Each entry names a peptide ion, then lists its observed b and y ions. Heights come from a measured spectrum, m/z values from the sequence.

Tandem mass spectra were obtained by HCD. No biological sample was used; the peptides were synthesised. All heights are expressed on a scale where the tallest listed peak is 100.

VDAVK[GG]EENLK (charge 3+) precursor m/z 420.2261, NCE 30
147.113 32 y1
215.103 59 b2
260.197 14 y2
286.140 43 b3
374.240 23 y3
385.208 4 b4
437.735 40 y6++
487.269 45 y7++
503.282 34 y4
522.788 10 y8++
580.301 5 y9++
632.325 100 y5
874.463 81 y6
885.431 2 b7
973.531 14 y7

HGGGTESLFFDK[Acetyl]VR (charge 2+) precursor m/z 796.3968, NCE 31
175.119 20 y1
195.088 90 b2
252.109 10 b3
274.187 5 y2
309.131 12 b4
410.178 8 b5
444.293 49 y3
539.221 16 b6
559.320 14 y4
626.253 7 b7
706.388 26 y5
727.867 2 y13++
739.337 9 b8
853.457 39 y6
886.405 9 b9
966.541 18 y7
1033.474 4 b10
1053.573 45 y8
1148.501 11 b11
1182.615 22 y9
1283.663 10 y10
1318.606 4 b12
1340.684 20 y11
1397.706 71 y12
1417.675 3 b13
1454.727 100 y13

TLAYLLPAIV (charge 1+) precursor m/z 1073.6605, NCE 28
215.139 10 b2
231.170 13 y2
286.176 16 b3
399.260 100 y4
449.239 37 b4
512.344 33 y5
562.324 55 b5
675.408 28 b6
843.497 15 b8
956.582 14 b9